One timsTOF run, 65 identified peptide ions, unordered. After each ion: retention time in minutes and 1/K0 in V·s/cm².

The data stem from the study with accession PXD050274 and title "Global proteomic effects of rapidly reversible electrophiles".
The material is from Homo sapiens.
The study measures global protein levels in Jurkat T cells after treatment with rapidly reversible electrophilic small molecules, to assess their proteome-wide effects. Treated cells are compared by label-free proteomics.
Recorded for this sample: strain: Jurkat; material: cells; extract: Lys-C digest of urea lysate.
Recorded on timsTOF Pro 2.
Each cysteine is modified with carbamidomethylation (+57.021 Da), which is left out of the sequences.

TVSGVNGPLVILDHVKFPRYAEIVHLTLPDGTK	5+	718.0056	45.0	0.980
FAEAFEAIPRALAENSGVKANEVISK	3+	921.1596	39.0	1.079
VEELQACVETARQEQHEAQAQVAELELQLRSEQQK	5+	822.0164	39.1	1.039
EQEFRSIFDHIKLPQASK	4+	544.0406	35.7	0.774
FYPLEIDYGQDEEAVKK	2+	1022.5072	34.8	1.216
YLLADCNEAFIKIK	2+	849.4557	35.5	1.128
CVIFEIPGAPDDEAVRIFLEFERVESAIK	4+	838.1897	55.5	1.046
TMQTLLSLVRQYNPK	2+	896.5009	40.8	1.187
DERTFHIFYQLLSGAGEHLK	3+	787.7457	44.4	1.031
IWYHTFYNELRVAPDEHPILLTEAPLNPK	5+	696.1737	40.1	0.990
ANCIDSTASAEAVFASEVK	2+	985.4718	36.2	1.147
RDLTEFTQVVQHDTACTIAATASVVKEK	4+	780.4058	41.4	1.015
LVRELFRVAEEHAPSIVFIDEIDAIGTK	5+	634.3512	46.6	0.918
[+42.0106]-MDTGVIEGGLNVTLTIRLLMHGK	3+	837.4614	54.7	1.012
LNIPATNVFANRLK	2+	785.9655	34.7	1.099
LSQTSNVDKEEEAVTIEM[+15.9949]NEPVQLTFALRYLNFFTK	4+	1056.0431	52.0	1.205
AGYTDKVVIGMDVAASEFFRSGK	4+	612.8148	43.4	0.903
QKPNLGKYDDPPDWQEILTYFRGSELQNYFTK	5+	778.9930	47.5	1.012
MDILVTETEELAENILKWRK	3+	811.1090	52.6	1.033
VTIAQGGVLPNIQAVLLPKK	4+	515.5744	42.7	0.842
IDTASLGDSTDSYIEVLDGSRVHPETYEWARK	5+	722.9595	37.8	0.934
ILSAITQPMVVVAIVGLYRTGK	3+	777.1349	51.6	1.047
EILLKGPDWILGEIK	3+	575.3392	44.0	0.804
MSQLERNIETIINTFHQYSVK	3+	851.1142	49.8	1.047
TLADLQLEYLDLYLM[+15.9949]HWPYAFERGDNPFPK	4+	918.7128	53.3	1.076
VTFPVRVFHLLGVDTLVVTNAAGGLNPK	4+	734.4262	47.9	1.030
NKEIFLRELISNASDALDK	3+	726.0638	41.0	0.958
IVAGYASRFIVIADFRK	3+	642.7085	37.0	0.940
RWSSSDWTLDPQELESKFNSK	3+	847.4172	38.3	0.972
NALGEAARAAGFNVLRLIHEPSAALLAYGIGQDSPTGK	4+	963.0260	49.4	1.025
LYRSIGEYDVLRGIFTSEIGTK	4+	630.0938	41.9	0.886
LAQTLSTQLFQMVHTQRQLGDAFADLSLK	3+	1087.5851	46.7	1.244
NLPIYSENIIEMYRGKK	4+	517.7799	35.5	0.782
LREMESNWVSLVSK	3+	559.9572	34.7	0.785
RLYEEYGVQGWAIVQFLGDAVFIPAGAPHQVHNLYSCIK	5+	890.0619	51.9	1.071
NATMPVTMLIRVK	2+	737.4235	35.8	1.058
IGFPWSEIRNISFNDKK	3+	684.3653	39.6	0.932
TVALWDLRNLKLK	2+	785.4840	37.6	1.062
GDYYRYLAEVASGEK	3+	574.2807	35.0	0.821
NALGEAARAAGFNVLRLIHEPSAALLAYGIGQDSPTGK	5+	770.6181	49.3	1.023
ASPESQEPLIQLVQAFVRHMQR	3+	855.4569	53.6	0.997
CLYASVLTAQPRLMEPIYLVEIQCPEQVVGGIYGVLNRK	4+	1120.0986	52.9	1.261
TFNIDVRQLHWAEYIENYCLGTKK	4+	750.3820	41.8	0.949
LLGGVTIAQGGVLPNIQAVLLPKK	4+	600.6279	46.7	0.903
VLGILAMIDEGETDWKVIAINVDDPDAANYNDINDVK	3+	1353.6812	56.5	1.182
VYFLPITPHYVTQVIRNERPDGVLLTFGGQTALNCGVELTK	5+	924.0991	47.0	1.121
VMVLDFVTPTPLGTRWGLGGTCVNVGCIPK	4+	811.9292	48.1	1.062
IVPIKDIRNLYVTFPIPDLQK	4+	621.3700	43.6	0.954
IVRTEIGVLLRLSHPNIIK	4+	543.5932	36.4	0.839
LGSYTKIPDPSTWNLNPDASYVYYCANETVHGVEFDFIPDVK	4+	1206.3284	49.4	0.986
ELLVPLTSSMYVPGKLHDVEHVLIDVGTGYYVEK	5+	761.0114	47.8	1.029
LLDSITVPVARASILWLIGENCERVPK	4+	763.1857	49.8	1.025
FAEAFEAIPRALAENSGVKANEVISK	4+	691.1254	39.0	0.981
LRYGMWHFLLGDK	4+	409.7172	38.6	0.756
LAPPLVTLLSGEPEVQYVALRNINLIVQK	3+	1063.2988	55.9	1.244
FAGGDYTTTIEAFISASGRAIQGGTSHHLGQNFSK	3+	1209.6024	45.2	1.246
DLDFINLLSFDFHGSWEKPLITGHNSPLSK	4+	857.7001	50.0	1.084
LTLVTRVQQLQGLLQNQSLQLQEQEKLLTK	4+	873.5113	45.8	1.082
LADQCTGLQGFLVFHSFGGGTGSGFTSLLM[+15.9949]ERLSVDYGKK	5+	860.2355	46.9	1.048
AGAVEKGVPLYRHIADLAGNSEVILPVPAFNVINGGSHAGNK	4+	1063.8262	42.5	1.221
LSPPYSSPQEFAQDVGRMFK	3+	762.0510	44.1	0.984
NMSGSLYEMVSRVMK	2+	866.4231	43.0	1.167
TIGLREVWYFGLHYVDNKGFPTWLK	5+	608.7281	47.9	0.904
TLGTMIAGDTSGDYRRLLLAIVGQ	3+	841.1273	50.9	0.970
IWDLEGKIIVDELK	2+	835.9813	41.1	1.134